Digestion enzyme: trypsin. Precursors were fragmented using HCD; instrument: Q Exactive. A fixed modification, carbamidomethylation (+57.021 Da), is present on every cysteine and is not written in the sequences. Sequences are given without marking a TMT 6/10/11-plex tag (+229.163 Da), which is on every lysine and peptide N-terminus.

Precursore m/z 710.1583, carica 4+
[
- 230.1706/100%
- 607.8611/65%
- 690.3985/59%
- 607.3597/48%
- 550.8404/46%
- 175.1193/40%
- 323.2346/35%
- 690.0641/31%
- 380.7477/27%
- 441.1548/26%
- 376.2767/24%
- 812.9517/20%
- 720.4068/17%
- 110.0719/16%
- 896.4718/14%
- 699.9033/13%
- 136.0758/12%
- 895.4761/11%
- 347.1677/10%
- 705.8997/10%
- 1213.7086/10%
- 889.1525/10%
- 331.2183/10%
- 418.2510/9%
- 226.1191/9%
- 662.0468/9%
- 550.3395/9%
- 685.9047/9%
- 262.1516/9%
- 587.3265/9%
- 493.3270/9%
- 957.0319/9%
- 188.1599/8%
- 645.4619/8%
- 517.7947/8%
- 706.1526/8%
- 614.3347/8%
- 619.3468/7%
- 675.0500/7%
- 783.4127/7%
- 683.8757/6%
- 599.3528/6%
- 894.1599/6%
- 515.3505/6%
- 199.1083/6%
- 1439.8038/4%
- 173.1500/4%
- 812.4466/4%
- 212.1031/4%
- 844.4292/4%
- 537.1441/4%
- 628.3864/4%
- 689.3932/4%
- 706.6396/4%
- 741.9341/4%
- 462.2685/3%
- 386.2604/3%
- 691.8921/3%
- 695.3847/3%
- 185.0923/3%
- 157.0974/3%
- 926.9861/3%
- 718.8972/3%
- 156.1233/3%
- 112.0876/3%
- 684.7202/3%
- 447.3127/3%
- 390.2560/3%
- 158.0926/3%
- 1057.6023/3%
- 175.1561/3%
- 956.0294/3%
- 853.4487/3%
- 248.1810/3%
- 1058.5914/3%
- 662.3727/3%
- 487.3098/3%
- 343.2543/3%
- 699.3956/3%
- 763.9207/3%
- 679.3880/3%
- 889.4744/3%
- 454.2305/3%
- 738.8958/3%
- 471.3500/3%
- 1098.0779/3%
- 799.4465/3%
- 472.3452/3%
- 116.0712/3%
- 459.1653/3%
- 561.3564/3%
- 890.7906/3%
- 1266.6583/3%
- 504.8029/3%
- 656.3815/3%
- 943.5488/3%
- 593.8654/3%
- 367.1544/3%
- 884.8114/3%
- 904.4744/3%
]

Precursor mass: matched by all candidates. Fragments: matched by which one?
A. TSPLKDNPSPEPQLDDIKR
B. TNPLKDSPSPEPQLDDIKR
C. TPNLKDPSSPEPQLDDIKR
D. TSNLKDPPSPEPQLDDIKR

A, sequence TSPLKDNPSPEPQLDDIKR. Tally of matched b and y ions: 20 for A, 15 for B, 13 for C and 16 for D.

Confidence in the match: 0.99
Assigned peaks: 112.09 = immonium R-17, 157.10 = int(SP-28), 158.09 = y1-17, 175.12 = y1, 185.09 = int(SP), 212.10 = int(NP), 226.12 = int(PQ), 230.17 = intact tag, 323.23 = y3^2+, 331.22 = b1, 380.75 = y4^2+, 390.26 = a2, 418.25 = b2, 454.23 = int(PQLD), 471.35 = int(LK), 487.31 = a3, 493.33 = b5^2+, 515.35 = y2-17, 550.84 = b6^2+, 599.35 = b7-17^2+, 607.36 = y8^2+, 607.86 = b7^2+, 628.39 = b4, 645.46 = y3, 656.38 = b8^2+, 699.90 = b9^2+, 705.90 = precursor-17^4+, 706.15 = precursor-17^4+ iso1, 720.41 = y10^2+, 763.92 = y11^2+, 812.45 = y12^2+, 812.95 = b11^2+, 926.99 = y14^2+, 1213.71 = y8, 1439.80 = y10